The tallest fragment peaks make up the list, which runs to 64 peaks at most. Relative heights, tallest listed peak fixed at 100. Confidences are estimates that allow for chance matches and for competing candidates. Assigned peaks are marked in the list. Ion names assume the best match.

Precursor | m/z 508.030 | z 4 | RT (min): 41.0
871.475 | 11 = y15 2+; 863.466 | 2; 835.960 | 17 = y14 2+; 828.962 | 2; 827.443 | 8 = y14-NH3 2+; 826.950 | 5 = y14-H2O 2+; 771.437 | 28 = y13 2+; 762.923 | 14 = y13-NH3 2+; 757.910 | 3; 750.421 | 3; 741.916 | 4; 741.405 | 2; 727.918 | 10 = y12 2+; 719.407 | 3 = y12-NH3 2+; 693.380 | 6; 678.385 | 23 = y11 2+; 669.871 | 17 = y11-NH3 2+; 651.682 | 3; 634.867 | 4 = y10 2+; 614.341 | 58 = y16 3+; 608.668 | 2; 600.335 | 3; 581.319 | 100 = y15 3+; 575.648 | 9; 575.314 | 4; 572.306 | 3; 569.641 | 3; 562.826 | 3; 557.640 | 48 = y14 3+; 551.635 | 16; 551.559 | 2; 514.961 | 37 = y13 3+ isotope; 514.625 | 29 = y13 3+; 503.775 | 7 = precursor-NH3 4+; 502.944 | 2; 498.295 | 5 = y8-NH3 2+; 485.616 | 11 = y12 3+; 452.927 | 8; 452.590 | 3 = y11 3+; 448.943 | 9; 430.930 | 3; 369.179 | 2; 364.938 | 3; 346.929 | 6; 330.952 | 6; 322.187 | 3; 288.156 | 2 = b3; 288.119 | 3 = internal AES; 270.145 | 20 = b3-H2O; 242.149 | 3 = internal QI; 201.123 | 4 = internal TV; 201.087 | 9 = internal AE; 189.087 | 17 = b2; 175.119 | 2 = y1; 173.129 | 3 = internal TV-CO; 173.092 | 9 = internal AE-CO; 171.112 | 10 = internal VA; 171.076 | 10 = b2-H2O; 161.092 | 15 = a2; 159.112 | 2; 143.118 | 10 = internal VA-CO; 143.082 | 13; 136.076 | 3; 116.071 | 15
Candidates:
- STVAESVSQQILRQNRGR, 90%
Modified residues: none; Theoretical neutral mass: 2028.0824 Da; Matched intensity: 79%; Backbone bonds with an ion: 8 of 17; Neutral mass: 2028.091 Da; Residues whose order the peaks leave open: S1-T2, Q9-G17

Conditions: The sample originates from Homo sapiens. Digestion of the proteins employed trypsin. Peptide fragmentation: HCD.